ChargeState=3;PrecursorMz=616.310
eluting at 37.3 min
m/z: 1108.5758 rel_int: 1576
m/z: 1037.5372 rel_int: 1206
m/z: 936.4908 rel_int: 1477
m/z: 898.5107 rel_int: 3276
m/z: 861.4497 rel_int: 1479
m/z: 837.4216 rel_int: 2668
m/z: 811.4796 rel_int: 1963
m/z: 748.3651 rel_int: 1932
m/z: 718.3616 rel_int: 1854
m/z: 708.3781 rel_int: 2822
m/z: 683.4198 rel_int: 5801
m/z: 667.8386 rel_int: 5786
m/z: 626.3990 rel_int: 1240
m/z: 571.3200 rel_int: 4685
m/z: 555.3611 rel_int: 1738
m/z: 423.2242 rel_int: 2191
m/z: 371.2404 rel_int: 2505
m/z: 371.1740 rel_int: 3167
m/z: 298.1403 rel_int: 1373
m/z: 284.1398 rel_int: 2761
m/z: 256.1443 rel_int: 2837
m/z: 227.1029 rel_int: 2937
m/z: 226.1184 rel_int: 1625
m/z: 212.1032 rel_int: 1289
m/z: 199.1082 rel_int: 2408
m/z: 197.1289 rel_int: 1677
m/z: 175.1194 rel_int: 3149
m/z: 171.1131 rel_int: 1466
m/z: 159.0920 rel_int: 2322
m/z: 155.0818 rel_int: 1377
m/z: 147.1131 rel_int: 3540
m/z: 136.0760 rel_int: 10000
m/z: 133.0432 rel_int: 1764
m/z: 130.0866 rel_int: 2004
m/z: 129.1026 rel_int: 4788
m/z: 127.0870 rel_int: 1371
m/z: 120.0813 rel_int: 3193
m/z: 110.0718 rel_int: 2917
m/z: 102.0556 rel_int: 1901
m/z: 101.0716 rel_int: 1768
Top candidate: AGPWTPEATVEHPEAVR (prob. 99%)
Molecular formula: C82H123N23O26 | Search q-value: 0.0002 | Neutral mass: 1845.908 Da
Fragment matches: 101.0716 (a2); 102.0556 (imm E); 110.0718 (imm H); 159.0920 (imm W); 175.1194 (y1); 226.1184 (b3); 298.1403 (int PEA); 571.3200 (y5); 667.8386 (y12^2); 708.3781 (y6); 718.3616 (y13^2); 837.4216 (y7); 936.4908 (y8); 1037.5372 (y9); 1108.5758 (y10)

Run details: Organism of origin: Actinia fragacea. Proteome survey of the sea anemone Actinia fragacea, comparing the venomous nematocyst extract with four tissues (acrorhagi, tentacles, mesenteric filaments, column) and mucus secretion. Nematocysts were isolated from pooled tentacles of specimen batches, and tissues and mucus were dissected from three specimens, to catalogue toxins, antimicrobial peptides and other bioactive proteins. Recorded for this sample: extract: SDT buffer protein extract, trypsin digest. Peptides were produced with trypsin as the protease. The spectra come from Q Exactive HF, and fragmentation was by HCD.